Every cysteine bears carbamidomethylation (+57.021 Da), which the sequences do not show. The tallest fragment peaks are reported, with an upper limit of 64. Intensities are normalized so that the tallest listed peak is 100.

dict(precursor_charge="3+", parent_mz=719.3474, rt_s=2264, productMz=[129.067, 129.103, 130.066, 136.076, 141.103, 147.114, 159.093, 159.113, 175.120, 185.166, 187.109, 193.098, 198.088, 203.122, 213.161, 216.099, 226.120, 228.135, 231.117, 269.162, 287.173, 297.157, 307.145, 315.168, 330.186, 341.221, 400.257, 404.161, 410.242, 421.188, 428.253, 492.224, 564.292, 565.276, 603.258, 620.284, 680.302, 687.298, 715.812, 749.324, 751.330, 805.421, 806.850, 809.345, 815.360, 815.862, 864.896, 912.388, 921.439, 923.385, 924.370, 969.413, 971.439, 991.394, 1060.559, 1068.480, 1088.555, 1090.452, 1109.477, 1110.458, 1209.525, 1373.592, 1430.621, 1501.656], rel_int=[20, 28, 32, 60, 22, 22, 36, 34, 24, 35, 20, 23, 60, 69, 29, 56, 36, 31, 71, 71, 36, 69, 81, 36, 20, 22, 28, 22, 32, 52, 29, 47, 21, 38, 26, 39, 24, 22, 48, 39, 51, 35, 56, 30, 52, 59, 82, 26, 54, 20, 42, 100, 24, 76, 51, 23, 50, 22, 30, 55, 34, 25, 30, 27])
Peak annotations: no ion series assigned
Potential peptides: no peptide assigned
Measured neutral mass: 2155.020 Da

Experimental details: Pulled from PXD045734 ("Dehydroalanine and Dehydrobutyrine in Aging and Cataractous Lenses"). The sample originates from Homo sapiens. Experimental condition: material: lens fiber cells; extract: urea-insoluble fraction. The digest was prepared with trypsin. Precursors were fragmented using HCD; instrument: Q Exactive.